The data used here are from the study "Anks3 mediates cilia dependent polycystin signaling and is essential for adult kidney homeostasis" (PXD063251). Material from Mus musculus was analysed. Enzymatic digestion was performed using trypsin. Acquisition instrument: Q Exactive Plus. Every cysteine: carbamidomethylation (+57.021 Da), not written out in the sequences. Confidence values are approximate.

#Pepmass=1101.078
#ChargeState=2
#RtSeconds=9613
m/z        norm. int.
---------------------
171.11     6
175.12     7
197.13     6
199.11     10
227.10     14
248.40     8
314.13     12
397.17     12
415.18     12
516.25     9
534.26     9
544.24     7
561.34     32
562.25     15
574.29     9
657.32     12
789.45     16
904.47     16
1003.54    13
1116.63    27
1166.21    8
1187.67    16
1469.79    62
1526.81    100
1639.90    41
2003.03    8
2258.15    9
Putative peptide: TPESFLGPNAALVDLDSLVSR
Match probability: 99%
Formula: C97H157N25O33 | Monoisotopic mass: 2200.1376 Da | Share of listed intensity explained: 90% | Cleavages seen: 12 of 20 | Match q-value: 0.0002 | Protein: Epsin-1 (Epn1, Q80VP1) | Position in protein: 469-489 | Order not fixed by the main ion series: T1-P2, E3-S4, P8-A10, L15-D16, S17-S20
Matched peaks: 171.11 [a_2] | 175.12 [y_1] | 199.11 [b_2] | 227.10 [internal PE] | 314.13 [internal PES] | 397.17 [b_4-H2O] | 415.18 [b_4] | 534.26 [a_5] | 544.24 [b_5-H2O] | 561.34 [y_5] | 562.25 [b_5] | 657.32 [b_6-H2O] | 789.45 [y_7] | 904.47 [y_8] | 1003.54 [y_9] | 1116.63 [y_10] | 1187.67 [y_11] | 1469.79 [y_14] | 1526.81 [y_15] | 1639.90 [y_16] | 2003.03 [y_19]